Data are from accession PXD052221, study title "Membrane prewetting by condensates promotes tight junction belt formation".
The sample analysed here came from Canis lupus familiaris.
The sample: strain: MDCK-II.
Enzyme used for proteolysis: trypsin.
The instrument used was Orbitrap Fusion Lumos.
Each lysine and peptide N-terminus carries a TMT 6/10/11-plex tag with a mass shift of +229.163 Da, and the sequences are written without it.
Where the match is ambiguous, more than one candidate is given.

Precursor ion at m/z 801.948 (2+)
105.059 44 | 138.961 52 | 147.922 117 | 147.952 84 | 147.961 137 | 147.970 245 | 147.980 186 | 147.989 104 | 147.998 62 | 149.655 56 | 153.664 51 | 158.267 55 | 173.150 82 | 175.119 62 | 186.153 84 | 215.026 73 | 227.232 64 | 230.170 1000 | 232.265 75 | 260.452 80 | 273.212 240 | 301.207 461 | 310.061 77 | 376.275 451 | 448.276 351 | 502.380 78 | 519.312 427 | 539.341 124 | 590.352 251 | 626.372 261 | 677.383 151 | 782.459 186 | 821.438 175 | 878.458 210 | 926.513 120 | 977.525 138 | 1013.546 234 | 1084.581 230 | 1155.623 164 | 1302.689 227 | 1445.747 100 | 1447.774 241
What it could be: {"AFAASGSGVSYK": 0.99}
Modified residues: only the fixed ones | Elemental formula: C67[13C]8H117N15[15N]2O21 | Monoisotopic mass: 1601.8819 Da | Backbone bonds with an ion: 10 of 11
Labelled peaks: 376.275 (y1); 539.341 (y2); 626.372 (y3); 782.459 (y5); 926.513 (y7); 1013.546 (y8); 1084.581 (y9); 1155.623 (y10); 1302.689 (y11); 301.207 (b1); 448.276 (b2); 519.312 (b3); 590.352 (b4); 677.383 (b5); 821.438 (b7); 878.458 (b8); 977.525 (b9); 273.212 (a1); 230.170 (whole tag)